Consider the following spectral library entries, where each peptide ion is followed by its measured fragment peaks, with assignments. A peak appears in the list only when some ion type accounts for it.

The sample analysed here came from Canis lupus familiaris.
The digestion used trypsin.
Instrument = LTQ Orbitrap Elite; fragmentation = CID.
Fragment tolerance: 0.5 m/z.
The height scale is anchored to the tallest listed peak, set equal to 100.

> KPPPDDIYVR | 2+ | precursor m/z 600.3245
(226.1,3) [b2] (439.3,2) [y7^2] (487.9,30) [y8^2] (535.4,3) [b5] (536.4,100) [y9^2] (550.4,11) [y4] (551.4,1) [y4 M+1] (591.5,30) [p-18^2] (650.3,4) [b6] (651.4,2) [b6 M+1]
(665.4,6) [y5] (877.5,10) [y7] (878.5,4) [y7 M+1] (974.5,19) [y8] (975.5,10) [y8 M+1] (1025.6,2) [b9] (1071.6,3) [y9] (1072.6,1) [y9 M+1]
Probability: 99%

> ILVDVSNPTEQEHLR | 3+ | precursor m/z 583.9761
(199.2,6) [a2] (227.2,5) [b2] (441.4,3) [b4] (505.3,5) [y8^2] (540.3,10) [b5] (605.9,12) [y10^2] (655.5,13) [y11^2] (712.9,14) [y12^2] (762.6,100) [y13^2]
Probability: 99%

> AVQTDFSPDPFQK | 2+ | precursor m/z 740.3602
(400.2,12) [b4] (497.3,15) [b5-18] (515.2,18) [b5] (519.3,72) [y4] (520.3,17) [y4 M+1] (644.2,19) [b6-18] (655.4,100) [y11^2] (662.3,31) [b6] (704.8,18) [y12^2] (818.3,72) [y7]
(819.4,20) [y7 M+1] (961.5,29) [b9] (965.5,89) [y8] (966.5,24) [y8 M+1] (1080.5,12) [y9] (1181.4,19) [y10] (1182.5,16) [y10 M+1] (1315.6,10) [b12-18]
Probability: 99%

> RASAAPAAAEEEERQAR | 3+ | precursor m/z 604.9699
(265.7,24) [y4^2] (348.7,30) [b8^2] (457.3,25) [b5] (459.4,43) [y7^2] (530.5,27) [y4] (599.0,72) [p-18^3] (625.5,26) [b7] (679.3,37) [y12^2] (767.2,26) [b9] (793.7,100) [y15^2]
(820.1,33) [b16^2] (829.1,38) [y16^2] (896.5,45) [b10] (1025.7,19) [b11]
Probability: 99%

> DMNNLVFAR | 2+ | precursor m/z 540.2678
(219.1,15) [a2] (246.2,12) [y2] (247.2,10) [b2] (361.2,10) [b3] (393.2,100) [y3] (394.3,13) [y3 M+1] (417.5,13) [y7^2] (492.3,94) [y4] (493.3,19) [y4 M+1] (531.1,55) [p-18^2]
(560.3,5) [a5] (571.3,15) [b5-17] (588.3,56) [b5] (589.4,8) [b5 M+1] (605.4,18) [y5] (606.4,8) [y5 M+1] (670.4,25) [b6-17] (671.4,9) [b6-17 M+1] (687.3,43) [b6] (719.5,19) [y6]
(720.4,5) [y6 M+1] (816.4,9) [b7-18] (817.5,11) [b7-17] (833.5,31) [y7] (905.5,7) [b8]
Probability: 99%